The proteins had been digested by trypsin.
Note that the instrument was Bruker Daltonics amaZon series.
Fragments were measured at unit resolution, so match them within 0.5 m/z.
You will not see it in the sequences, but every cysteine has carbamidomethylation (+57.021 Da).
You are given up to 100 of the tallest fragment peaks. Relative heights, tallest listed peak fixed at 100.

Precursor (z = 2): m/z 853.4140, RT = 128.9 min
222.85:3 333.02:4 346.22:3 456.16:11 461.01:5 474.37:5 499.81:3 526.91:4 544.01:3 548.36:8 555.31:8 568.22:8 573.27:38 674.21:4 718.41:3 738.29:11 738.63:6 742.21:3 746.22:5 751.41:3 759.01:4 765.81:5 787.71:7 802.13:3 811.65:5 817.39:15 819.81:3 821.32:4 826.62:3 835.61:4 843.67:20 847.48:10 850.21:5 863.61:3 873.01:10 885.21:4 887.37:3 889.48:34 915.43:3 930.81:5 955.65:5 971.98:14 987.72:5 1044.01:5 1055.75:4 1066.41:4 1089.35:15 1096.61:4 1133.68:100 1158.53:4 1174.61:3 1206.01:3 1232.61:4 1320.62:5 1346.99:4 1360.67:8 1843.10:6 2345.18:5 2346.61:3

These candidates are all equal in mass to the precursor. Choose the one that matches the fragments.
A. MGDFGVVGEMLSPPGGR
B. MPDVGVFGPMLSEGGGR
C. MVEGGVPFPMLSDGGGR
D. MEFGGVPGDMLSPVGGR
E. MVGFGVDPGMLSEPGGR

Best fit: C

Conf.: 0.99
Peak annotations: 1133.68: y11, 573.27: b6, 889.48: y9, 817.39: b8, 456.16: b5-H2O, 738.29: y15++, 548.36: y6, 1360.67: b13, 555.31: b6-H2O, 474.37: b5, 1232.61: y12, 1158.53: b11, 346.22: y4